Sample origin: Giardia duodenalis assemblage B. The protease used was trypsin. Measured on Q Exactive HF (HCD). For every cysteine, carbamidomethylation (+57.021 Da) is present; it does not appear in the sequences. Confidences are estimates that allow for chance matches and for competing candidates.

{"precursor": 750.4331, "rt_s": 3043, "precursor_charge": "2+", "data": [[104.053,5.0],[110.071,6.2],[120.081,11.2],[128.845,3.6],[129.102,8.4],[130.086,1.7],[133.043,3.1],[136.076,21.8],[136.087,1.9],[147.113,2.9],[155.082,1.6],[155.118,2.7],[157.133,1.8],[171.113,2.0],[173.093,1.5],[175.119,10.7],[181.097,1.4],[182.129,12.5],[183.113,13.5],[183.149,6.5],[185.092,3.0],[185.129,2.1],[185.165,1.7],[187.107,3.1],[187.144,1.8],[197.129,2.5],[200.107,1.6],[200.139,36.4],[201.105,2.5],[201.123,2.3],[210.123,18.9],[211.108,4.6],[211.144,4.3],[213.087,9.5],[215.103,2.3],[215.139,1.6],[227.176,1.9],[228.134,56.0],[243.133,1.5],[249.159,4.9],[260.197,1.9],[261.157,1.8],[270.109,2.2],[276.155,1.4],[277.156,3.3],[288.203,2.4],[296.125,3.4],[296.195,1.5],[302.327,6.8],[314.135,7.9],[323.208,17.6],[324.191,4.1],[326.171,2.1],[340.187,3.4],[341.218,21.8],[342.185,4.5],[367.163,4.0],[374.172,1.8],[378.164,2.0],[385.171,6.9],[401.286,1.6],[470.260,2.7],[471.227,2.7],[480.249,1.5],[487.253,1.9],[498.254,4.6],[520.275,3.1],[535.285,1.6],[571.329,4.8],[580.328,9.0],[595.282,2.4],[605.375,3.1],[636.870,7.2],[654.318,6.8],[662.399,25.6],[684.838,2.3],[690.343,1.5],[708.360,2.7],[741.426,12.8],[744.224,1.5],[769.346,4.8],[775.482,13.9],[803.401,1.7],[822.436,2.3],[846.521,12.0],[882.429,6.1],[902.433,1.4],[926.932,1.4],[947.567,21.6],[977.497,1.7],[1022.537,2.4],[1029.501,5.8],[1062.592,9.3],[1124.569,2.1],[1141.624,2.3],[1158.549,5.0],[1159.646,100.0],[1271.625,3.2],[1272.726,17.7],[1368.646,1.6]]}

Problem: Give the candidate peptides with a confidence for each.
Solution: QVLPDTAIGGFILR
Confidence in the match: 99%

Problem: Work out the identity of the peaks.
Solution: 120.081 [immonium F], 155.082 [int TA-H2O], 157.133 [int AI-CO], 171.113 [int IG], 173.093 [int TA], 175.119 [y1], 183.149 [int LP-CO], 185.092 [int PD-CO], 185.129 [int AI], 200.139 [a2], 210.123 [b2-H2O], 211.108 [b2-NH3], 211.144 [int LP], 213.087 [int PD], 227.176 [int IL], 228.134 [b2], 261.157 [int FI], 288.203 [y2], 296.125 [int PDT-H2O], 314.135 [int PDT], 323.208 [b3-H2O], 324.191 [b3-NH3], 326.171 [int LPD], 341.218 [b3], 385.171 [int PDTA], 401.286 [y3], 498.254 [int PDTAI], 535.285 [b5-H2O], 580.328 [y11 2+], 605.375 [y5], 636.870 [y12 2+], 662.399 [y6], 708.360 [b7-NH3], 741.426 [parent-H2O 2+], 775.482 [y7], 846.521 [y8], 947.567 [y9], 1062.592 [y10], 1141.624 [y11-H2O], 1159.646 [y11], 1272.726 [y12]